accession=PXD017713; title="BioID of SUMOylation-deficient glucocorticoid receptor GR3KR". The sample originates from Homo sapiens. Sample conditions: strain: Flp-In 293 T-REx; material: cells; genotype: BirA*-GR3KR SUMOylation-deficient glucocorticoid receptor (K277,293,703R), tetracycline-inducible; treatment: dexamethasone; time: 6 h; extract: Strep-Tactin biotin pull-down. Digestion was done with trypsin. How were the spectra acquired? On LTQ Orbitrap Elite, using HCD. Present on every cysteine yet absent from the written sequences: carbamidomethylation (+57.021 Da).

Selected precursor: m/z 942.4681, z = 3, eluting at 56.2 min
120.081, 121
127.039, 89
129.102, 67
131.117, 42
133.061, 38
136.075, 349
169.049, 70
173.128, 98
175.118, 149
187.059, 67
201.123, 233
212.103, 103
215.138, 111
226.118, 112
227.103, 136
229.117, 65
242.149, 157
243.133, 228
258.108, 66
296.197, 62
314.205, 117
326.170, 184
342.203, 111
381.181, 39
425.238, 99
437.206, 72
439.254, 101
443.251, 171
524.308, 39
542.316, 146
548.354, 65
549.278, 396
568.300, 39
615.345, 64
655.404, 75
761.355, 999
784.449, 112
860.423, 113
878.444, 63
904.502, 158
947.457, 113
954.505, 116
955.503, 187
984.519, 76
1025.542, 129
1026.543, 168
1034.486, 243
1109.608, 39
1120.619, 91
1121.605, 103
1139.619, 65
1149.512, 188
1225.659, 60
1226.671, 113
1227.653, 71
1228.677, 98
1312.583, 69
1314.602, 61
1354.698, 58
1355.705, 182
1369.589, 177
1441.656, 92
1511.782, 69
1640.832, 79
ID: SLLEVIEPEVLYAGYDSSVPDSTWR [0.99]
Formula: C128H193N29O43
Precursor error: +0.6 ppm
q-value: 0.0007
Taxon: Homo sapiens
Observed mass: 2824.382 Da
Peptide ends: one end was not made by the enzyme
Peaks accounted for:
120.081, 121 [none]
127.039, 89 [none]
129.102, 67 [none]
131.117, 42 [none]
133.061, 38 [none]
136.075, 349 [immonium Y]
169.049, 70 [none]
173.128, 98 [a2+]
175.118, 149 [y1+]
187.059, 67 [none]
201.123, 233 [b2+]
212.103, 103 [none]
215.138, 111 [int(LE-CO)]
226.118, 112 [none]
227.103, 136 [int(EP)]
229.117, 65 [int(EV)]
242.149, 157 [none]
243.133, 228 [int(LE)]
258.108, 66 [none]
296.197, 62 [b3-H2O+]
314.205, 117 [b3+]
326.170, 184 [int(PEV)]
342.203, 111 [int(LEV)]
381.181, 39 [y6++]
425.238, 99 [b4-H2O+]
437.206, 72 [none]
439.254, 101 [int(VIEP)]
443.251, 171 [b4+]
524.308, 39 [b5-H2O+]
542.316, 146 [b5+]
548.354, 65 [none]
549.278, 396 [y4+]
568.300, 39 [none]
615.345, 64 [none]
655.404, 75 [b6+]
761.355, 999 [y6+]
784.449, 112 [b7+]
860.423, 113 [y7+]
878.444, 63 [none]
904.502, 158 [none]
947.457, 113 [y8+]
954.505, 116 [none]
955.503, 187 [none]
984.519, 76 [none]
1025.542, 129 [none]
1026.543, 168 [none]
1034.486, 243 [y9+]
1109.608, 39 [b10+]
1120.619, 91 [none]
1121.605, 103 [none]
1139.619, 65 [none]
1149.512, 188 [y10+]
1225.659, 60 [none]
1226.671, 113 [none]
1227.653, 71 [none]
1228.677, 98 [none]
1312.583, 69 [y11+]
1314.602, 61 [none]
1354.698, 58 [none]
1355.705, 182 [none]
1369.589, 177 [y12+]
1441.656, 92 [none]
1511.782, 69 [none]
1640.832, 79 [none]